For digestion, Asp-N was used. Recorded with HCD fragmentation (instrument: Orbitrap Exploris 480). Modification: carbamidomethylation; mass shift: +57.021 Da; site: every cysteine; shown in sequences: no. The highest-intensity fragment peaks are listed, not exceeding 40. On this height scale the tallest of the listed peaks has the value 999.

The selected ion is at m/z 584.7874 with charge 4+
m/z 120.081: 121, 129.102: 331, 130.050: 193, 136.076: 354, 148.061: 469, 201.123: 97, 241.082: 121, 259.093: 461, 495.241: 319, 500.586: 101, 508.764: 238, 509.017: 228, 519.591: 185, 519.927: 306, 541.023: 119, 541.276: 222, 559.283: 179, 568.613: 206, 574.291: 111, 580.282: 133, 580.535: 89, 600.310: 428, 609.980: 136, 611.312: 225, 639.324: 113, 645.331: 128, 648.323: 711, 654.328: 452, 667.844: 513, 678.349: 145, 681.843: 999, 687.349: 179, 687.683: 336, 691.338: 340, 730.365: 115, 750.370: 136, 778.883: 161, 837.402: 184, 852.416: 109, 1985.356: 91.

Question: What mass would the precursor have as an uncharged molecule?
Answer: 2335.120 Da [(m/z − 1.00728) × 4].

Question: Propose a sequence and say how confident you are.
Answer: DSNSRRATTPLYHGFKEVEE
Confidence in the match: 99%
Could also be: n/a

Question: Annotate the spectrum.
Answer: 681.843: b12 2+; 148.061: y1; 259.093: y2-H2O; 654.328: b17 3+; 600.310: b11 2+; 136.076: Imm-Y; 687.683: b18 3+ iso1; 495.241: b9 2+; 519.927: b14 3+ iso1; 611.312: b16 3+; 568.613: b15 3+; 130.050: y1-H2O; 519.591: b14 3+; 837.402: y7; 687.349: b18 3+; 778.883: b14 2+; 750.370: b13 2+; 580.282: prec-H2O 4+; 120.081: Imm-F; 730.365: b19 3+; 852.416: b15 2+; 500.586: b13 3+; 580.535: prec-NH3 4+

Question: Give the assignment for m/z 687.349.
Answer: The annotation at m/z 687.349 is b18 3+, which stands for the first 18 residues (DSNSRRATTPLYHGFKEV), charge 3+.